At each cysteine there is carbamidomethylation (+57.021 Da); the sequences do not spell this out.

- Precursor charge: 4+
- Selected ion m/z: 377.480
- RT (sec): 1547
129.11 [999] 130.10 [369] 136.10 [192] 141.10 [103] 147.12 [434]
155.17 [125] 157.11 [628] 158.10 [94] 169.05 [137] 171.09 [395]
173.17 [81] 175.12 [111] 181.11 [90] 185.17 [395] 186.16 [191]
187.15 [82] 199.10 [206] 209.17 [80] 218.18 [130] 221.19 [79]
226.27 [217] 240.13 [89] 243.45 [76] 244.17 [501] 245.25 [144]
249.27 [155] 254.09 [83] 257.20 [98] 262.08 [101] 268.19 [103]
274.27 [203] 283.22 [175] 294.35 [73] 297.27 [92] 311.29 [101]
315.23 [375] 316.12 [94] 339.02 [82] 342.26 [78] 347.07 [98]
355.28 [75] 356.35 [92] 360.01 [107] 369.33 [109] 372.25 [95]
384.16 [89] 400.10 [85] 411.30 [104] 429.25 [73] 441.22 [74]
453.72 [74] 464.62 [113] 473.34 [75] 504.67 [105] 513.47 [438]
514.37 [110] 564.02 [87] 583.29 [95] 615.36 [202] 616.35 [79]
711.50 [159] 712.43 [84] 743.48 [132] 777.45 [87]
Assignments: 129.11 is y1-H2O, 147.12 is y1, 157.11 is a2, 185.17 is b2, 218.18 is y2, 244.17 is y5^2+, 315.23 is y3, 372.25 is y8^2+, 513.47 is y11^2+, 564.02 is y12^2+, 615.36 is y7, 616.35 is y7 iso1, 743.48 is y8
Assignment: ALVPTPGKKGAATPAK
Probability: 99%
Could also be: none in contention
PTMs: none
Theoretical neutral mass: 1505.8930 Da
Backbone bonds with an ion: 9 of 15
Source protein: Nucleolin (Ncl, P09405)
Location: 117-132
Taxon: Mus musculus
Measured neutral mass: 1505.891 Da
Order not shown by the fragments: A1-L2, V3-P4, P6-K8, G10-A11, A12-T13

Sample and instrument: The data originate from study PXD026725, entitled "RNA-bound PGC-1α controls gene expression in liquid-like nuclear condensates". The biological source of the sample is Mus musculus. C2C12 myotube nuclear extracts incubated with His-tagged PGC-1α CTD (or no bait), RNase A or RNasin pretreatment; His pull-down, TCA precipitation, trypsin digest, C18 cleanup; nanoLC-MS/MS DDA on Orbitrap Fusion Lumos; Progenesis export. Digestion enzyme: trypsin. The fragment scans are low resolution (about ±0.5 m/z).